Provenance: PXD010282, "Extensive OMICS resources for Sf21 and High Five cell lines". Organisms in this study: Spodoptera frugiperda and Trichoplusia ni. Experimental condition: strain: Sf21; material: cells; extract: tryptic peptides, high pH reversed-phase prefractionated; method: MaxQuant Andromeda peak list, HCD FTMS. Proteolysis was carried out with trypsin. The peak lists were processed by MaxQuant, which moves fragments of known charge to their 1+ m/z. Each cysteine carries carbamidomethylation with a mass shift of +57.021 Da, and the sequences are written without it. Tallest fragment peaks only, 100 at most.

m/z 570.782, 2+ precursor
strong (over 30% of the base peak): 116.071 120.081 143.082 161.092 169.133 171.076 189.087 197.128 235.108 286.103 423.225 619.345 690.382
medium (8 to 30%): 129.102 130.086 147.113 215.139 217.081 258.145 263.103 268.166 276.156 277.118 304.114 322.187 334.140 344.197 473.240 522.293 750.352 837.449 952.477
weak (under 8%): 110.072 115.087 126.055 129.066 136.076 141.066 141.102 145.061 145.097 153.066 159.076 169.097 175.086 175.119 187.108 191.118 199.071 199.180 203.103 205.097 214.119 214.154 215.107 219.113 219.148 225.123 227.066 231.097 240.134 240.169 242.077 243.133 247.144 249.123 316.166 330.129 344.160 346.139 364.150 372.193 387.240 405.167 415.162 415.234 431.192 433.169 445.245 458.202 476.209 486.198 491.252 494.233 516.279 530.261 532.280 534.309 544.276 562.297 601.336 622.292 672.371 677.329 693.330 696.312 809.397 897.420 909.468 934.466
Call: STDFAPVFEK
Match confidence: confident
Elemental formula: C53H77N11O17
Explained intensity: 75%
Bond coverage: 8 of 9
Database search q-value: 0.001
Observed mass: 1139.549 Da
Cleavage: one end was not made by the enzyme
Residues the ladder does not order: S1-T2
Ion assignments:
619.345 y_5
423.225 y_3
171.076 b_2-18
161.092 a_2
120.081 Imm-F
286.103 b_3-18
197.128 internal PV
189.087 b_2
690.382 y_6
235.108 internal DF-28
169.133 internal PV-28
147.113 y_1
304.114 b_3
344.197 internal PVF
952.477 y_8
473.240 internal PVFE
263.103 internal DF
837.449 y_7
129.102 y_1-18
258.145 y_2-18
276.156 y_2
277.118 internal FE
130.086 y_1-17
217.081 internal TD
334.140 internal DFA
522.293 y_4
268.166 internal APV
415.234 internal FAPV
431.192 internal DFAP
169.097 internal AP
249.123 internal FE-28
601.336 y_5-18
199.071 internal TD-18
219.113 internal FA
364.150 internal TDF
191.118 internal FA-28
672.371 y_6-18
141.102 internal AP-28
316.166 internal FAP
346.139 internal TDF-18
247.144 internal VF
934.466 y_8-18
433.169 b_4-18
219.148 internal VF-28